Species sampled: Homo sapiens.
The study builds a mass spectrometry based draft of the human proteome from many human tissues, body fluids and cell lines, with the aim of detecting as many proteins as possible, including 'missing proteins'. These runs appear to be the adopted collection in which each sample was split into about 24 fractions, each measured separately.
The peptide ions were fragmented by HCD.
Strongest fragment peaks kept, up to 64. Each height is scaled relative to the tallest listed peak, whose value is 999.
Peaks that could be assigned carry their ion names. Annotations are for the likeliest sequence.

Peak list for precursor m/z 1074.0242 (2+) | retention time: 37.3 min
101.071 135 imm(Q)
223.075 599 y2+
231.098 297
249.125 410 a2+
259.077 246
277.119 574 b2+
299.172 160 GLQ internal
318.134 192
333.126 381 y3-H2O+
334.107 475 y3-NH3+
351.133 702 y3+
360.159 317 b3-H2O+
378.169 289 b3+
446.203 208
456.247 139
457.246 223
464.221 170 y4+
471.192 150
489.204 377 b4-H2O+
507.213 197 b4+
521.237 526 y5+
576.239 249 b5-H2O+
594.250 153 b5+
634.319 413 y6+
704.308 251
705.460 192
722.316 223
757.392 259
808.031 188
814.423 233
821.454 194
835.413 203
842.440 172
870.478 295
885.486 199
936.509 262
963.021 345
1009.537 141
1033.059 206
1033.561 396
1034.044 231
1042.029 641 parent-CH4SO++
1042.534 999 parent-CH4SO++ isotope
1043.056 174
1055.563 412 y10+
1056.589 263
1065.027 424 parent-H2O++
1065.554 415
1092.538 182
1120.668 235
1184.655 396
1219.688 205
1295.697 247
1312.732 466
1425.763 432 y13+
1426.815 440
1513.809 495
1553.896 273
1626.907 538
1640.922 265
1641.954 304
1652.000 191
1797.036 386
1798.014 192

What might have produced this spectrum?
EFTESQLQEGKHVIGLQM[+15.9949]G
Confidence in the match: firm

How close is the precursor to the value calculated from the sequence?
Error in ppm: -1.2 (calculated m/z 1074.0255).

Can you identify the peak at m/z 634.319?
m/z 634.319 is y6+: the last 6 residues (IGLQMG), charge 1+.

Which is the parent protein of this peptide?
Transgelin (TAGLN, Q01995), residues 162 to 180.